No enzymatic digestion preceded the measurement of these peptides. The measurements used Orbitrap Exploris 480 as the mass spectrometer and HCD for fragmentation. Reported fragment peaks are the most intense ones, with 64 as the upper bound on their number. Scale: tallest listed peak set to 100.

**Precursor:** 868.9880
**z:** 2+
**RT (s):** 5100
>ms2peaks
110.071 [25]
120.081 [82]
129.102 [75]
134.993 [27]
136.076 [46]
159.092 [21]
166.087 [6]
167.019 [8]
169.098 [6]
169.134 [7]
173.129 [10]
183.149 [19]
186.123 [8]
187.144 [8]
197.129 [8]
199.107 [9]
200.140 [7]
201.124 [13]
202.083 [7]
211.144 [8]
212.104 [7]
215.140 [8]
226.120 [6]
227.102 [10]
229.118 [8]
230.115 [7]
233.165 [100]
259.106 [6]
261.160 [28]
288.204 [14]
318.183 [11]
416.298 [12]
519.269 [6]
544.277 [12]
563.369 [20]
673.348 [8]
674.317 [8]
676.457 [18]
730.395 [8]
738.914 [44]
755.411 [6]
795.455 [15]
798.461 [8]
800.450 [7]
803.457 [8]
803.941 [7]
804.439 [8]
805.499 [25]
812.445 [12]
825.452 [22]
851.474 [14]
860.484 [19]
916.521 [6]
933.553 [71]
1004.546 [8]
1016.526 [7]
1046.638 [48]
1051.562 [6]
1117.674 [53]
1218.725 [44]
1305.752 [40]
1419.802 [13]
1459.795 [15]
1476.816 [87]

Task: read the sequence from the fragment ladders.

The 2+ precursor at m/z 868.9880 corresponds to a neutral mass of 1735.961 Da.

y ladder, read from the C-terminal end, beginning with water plus a proton (19.018):
y2 288.204: +269.186 = a gap (could be L/I + R, in either order)
y3 416.298: +128.094 = K
y4 563.369: +147.071 = F
y5 676.457: +113.088 = L/I
y6 805.499: +129.042 = E
y7 933.553: +128.054 = Q
y8 1046.638: +113.085 = L/I
y9 1117.674: +71.036 = A
y10 1218.725: +101.051 = T
y11 1305.752: +87.027 = S
y12 1419.802: +114.050 = N
y13 1476.816: +57.014 = G
The whole peptide (MH+) lies 260.15 above the last y ion, matching a gap (could be F + L/I, in either order)

Stepping through the b ions from the N-terminus, beginning from a proton (1.007):
b2 261.160: +260.153 = a gap (could be F + L/I, in either order)
b3 318.183: +57.023 = G

These singly charged ions give only part of the sequence: [260.153 Da]GNSTALQELFK[269.186 Da]. Any L could be I.

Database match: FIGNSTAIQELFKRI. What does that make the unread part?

FI accounts for the 260.153 gap (calc. 260.152).
RI accounts for the 269.186 gap (calc. 269.185).
The peptide's calculated mass is 1735.962 Da.

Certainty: very high, 99%
Labelled peaks:
120.081 → imm. F
202.083 → internal NS
233.165 → a2
259.106 → internal GNS
261.160 → b2
288.204 → y2
318.183 → b3
416.298 → y3
563.369 → y4
674.317 → b7-NH3
676.457 → y5
730.395 → y13-NH3(2+)
738.914 → y13(2+)
795.455 → y14(2+)
805.499 → y6
860.484 → p-NH3(2+)
916.521 → y7-NH3
933.553 → y7
1046.638 → y8
1117.674 → y9
1218.725 → y10
1305.752 → y11
1419.802 → y12
1459.795 → y13-NH3
1476.816 → y13